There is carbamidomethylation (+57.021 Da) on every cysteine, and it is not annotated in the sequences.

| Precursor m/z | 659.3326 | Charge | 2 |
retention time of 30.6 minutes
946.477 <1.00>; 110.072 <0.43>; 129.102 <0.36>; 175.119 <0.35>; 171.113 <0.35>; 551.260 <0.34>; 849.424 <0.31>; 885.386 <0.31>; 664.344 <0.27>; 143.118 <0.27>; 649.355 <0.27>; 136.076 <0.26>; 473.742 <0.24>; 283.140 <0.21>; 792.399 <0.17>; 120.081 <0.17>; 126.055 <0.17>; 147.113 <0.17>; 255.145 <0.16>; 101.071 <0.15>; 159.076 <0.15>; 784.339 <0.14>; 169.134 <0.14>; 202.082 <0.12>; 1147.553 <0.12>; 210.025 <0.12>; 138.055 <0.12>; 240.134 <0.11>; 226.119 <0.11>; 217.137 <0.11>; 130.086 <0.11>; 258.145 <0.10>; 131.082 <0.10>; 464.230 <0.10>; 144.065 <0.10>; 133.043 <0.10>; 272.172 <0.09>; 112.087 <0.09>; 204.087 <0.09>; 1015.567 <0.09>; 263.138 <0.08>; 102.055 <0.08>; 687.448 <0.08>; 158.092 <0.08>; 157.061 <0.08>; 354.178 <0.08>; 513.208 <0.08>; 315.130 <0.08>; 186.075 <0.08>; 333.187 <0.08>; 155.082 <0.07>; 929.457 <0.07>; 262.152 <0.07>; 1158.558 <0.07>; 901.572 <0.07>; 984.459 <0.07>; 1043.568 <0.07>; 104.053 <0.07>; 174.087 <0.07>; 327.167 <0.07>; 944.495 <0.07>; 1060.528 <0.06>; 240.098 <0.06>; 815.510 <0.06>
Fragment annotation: y1 at 175.119, y2 at 262.152, y3 at 333.187, y4 at 464.230, y5 at 551.260, y6 at 664.344, y7 at 792.399, y8 at 849.424, y9 at 946.477, y9²⁺ at 473.742, y10 at 1060.528, y11 at 1147.553, b2 at 171.113, b3 at 258.145, y1-NH3 at 158.092, y9-NH3 at 929.457, b3-H2O at 240.134, b4-H2O at 354.178, a2 at 143.118, internal AS-CO at 131.082, internal PG at 155.082, internal AS at 159.076, internal SN-CO at 174.087, internal SN at 202.082, internal PGQ at 283.140, immonium Q at 101.071, immonium M at 104.053, immonium R-NH3 at 112.087
Match: VASNPGQLSMASR, probability 0.99
PTMs: none
Calculated mass: 1316.6507 Da
Bond coverage: 11 of 12
Protein match: Uncharacterized protein (IQCN, A0AC11ESG5)
Protein's organism: Ovis aries
Measured neutral mass: 1316.651 Da
Residues the ladder does not order: V1-A2

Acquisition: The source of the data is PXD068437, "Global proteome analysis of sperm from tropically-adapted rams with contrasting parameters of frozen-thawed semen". Sampled organism(s): Ovis aries. Digestion: trypsin. The instrument in this experiment was Q Exactive Plus.